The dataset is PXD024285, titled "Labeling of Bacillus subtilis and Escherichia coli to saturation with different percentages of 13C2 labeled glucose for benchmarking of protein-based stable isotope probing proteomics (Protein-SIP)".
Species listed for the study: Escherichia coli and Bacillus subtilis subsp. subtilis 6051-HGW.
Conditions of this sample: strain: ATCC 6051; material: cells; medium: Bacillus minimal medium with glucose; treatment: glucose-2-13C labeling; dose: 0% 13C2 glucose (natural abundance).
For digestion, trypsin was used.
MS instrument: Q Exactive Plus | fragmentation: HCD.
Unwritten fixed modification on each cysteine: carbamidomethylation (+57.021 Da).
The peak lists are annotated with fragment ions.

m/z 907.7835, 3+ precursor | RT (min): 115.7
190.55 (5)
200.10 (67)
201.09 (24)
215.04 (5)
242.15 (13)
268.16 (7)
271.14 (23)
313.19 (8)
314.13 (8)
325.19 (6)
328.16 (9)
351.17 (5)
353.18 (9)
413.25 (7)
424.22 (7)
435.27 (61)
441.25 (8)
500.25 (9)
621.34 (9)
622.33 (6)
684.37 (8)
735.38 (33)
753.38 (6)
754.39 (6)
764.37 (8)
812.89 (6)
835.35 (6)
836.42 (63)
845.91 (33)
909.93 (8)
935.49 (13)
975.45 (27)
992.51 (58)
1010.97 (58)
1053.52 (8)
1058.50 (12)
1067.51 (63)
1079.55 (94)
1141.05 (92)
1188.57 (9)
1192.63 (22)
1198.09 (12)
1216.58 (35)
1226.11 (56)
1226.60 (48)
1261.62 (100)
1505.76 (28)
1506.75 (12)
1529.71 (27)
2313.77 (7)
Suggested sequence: unidentified
Observed mass: 2720.329 Da